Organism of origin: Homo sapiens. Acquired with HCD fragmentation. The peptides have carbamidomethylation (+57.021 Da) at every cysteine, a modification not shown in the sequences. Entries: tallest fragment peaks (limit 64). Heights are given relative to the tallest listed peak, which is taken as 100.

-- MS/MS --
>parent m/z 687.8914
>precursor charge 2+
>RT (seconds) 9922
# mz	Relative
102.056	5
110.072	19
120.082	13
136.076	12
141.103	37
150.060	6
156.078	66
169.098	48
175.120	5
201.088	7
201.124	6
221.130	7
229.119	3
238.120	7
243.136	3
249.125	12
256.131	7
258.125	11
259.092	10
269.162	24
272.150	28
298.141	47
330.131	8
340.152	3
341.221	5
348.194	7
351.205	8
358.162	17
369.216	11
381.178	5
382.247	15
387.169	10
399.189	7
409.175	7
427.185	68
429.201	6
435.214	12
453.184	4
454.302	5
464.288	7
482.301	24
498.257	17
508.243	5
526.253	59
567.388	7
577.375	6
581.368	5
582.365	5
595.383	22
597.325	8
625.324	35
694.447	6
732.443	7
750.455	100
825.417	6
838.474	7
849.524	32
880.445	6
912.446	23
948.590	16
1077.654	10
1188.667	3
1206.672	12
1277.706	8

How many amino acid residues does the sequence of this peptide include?
13 residues.

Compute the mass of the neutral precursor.
1373.768 Da, obtained as 2 × (m/z − 1.00728).

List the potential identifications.
PAEEVVPASILLH
Estimated confidence: very strong, 99%

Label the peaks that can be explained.
750.455 (y7); 427.185 (b4); 156.078 (y1); 526.253 (b5); 169.098 (b2); 298.141 (b3); 141.103 (a2); 625.324 (b6); 849.524 (y8); 269.162 (y2); 482.301 (PASIL internal); 595.383 (PASILL internal); 110.072 (imm(H)); 498.257 (a5); 358.162 (EEV internal); 948.590 (y9); 382.247 (y3); 1206.672 (y11); 369.216 (PASI internal); 259.092 (EE internal); 1277.706 (y12); 597.325 (a6); 330.131 (AEE internal); 201.088 (AE internal); 399.189 (a4); 256.131 (PAS internal); 238.120 (PAS-H2O internal); 732.443 (y7-H2O); 409.175 (b4-H2O); 201.124 (SI internal); 880.445 (b9); 429.201 (AEEV internal); 582.365 (y5); 102.056 (imm(E)); 508.243 (b5-H2O); 340.152 (EEV-H2O internal); 1188.667 (y11-H2O); 229.119 (EV internal)

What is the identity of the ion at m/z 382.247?
The peak at m/z 382.247 is y3: the last 3 residues (LLH), charge 1+.

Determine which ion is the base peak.
Ion: y7. m/z: 750.455. Corresponds to the last 7 residues (PASILLH), charge 1+.

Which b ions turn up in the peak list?
b2, b3, b4, b5, b6 and b9.